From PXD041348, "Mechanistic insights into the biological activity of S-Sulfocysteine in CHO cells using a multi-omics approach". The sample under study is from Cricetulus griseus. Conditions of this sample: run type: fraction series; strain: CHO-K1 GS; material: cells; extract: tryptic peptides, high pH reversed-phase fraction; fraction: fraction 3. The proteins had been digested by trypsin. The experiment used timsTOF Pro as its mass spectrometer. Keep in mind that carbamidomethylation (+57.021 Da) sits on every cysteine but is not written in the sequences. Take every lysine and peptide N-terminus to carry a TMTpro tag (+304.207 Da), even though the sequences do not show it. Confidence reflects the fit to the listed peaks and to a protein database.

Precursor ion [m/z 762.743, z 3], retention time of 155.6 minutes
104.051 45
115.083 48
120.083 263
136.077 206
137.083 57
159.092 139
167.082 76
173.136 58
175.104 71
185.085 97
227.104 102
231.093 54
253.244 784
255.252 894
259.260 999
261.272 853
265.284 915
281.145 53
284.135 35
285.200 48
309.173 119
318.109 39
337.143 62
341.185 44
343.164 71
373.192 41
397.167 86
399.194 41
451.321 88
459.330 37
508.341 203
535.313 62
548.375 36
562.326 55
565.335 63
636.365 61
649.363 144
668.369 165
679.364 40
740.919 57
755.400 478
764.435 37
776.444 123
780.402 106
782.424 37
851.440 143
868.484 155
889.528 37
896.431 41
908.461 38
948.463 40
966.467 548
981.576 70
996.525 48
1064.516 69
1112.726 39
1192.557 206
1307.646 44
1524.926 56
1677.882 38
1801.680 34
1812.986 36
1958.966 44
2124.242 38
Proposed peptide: AWSMADPELLLSCGK [99%]
Molecular formula: C89[13C]14H166N20[15N]4O29S2
Explained intensity: 27%
Cleavages seen: 12 of 14
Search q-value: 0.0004
Protein match: Protein transport protein Sec31A (Sec31a, A0A9J7KCA8)
Position in protein: 267-281
Taxon: Cricetulus griseus
Precursor neutral mass: 2285.207 Da
Peptide ends: one end was not made by the enzyme
Residues the ladder does not order: A1-W2, P7-E8
Fragment assignments: 451.321 y1; 508.341 y2; 668.369 y3; 755.400 y4; 868.484 y5; 981.576 y6; 562.326 b2; 649.363 b3; 780.402 b4; 851.440 b5; 966.467 b6; 1192.557 b8; 948.463 b6-H2O; 318.109 internal-MAD; 104.051 immonium M; 159.092 immonium W